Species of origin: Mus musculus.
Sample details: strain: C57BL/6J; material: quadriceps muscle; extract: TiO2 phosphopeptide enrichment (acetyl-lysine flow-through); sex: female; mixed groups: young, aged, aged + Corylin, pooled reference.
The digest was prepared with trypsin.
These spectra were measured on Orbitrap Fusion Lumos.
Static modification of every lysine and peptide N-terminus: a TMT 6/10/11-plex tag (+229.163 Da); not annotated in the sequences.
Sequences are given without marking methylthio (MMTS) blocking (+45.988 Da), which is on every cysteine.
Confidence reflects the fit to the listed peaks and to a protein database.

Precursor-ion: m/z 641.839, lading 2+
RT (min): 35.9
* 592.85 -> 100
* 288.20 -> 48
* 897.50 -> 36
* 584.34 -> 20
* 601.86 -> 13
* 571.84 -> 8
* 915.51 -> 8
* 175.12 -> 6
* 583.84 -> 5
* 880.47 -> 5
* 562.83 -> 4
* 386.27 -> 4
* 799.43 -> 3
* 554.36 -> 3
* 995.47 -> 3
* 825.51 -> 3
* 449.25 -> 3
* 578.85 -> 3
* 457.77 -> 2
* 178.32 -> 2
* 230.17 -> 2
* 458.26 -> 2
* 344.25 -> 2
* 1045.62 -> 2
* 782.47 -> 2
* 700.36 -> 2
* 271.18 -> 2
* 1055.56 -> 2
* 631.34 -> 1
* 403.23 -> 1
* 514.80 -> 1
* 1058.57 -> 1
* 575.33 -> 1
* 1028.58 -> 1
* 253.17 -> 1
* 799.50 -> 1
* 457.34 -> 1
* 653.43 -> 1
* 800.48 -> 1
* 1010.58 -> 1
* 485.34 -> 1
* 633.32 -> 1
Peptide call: RVS[Phospho]VEDLR, probability 99%
Formula: C48[13C]4H93N15[15N]O19P
Monoisotopic mass: 1281.6645 Da
Explained intensity: 71%
Bonds covered: 6 of 7
Neutral mass: 1281.663 Da
Residues whose order the peaks leave open: V4-E5
Assignments:
| m/z | ion |
|---|---|
| 175.12 | y1 |
| 230.17 | tag ion |
| 271.18 | y2-NH3 |
| 288.20 | y2 |
| 386.27 | b1 |
| 403.23 | y3 |
| 449.25 | b6-H3PO4(2+) |
| 457.34 | a2 |
| 485.34 | b2 |
| 554.36 | b3-H3PO4 |
| 592.85 | prec-H3PO4(2+) |
| 631.34 | y5 |
| 633.32 | prec-NH3(2+) |
| 653.43 | b4-H3PO4 |
| 700.36 | y6-H3PO4 |
| 782.47 | b5-H3PO4 |
| 799.43 | y7-H3PO4 |
| 897.50 | b6-H3PO4 |
| 995.47 | b6 |
| 1010.58 | b7-H3PO4 |